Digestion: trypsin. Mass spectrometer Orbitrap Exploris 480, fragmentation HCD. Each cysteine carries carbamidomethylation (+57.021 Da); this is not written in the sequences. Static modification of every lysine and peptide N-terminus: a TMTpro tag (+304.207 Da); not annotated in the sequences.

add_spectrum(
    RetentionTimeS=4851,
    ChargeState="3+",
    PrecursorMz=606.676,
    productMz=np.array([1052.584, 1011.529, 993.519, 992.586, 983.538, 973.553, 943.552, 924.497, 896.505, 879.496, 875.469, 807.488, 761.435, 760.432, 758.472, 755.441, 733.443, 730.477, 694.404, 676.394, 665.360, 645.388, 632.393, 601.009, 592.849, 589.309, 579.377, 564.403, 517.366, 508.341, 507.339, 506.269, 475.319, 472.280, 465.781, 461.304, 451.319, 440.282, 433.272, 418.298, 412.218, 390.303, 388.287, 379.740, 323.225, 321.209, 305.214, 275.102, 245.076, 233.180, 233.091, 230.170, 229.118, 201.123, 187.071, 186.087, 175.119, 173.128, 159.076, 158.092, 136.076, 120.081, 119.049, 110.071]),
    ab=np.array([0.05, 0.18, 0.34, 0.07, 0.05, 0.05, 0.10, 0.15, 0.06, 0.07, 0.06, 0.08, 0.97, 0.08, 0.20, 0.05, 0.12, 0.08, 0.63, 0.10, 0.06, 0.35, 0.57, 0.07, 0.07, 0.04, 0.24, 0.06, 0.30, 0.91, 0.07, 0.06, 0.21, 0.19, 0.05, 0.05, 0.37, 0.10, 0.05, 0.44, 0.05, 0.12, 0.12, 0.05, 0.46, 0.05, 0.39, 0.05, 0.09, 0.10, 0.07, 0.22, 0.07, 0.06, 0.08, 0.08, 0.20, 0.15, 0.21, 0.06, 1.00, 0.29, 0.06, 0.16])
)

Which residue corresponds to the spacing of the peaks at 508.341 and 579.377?
Observed 71.036, residue mass 71.037, matched to alanine (A).

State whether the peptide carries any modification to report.
Yes. To report: deamidation on N8.

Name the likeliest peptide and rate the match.
LVDEYSLN[Deamidated]AGK - 99%

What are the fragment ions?
136.076	imm(Y)
159.076	int. N[Deamidated]A-CO
173.128	int. SL-CO
187.071	int. N[Deamidated]A
201.123	int. SL
229.118	int. LN[Deamidated]
245.076	int. DE
305.214	tag ion
390.303	a1
418.298	b1
451.319	y1
508.341	y2
517.366	b2
579.377	y3
632.393	b3
676.394	y4-H2O
694.404	y4
733.443	a4
761.435	b4
807.488	y5
896.505	a5
924.497	b5
983.538	a6
993.519	b6-H2O
1011.529	b6

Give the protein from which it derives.
Hexokinase-1 (HK1, P19367), residues 728 to 738.

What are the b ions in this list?
b1, b2, b3, b4, b5 and b6.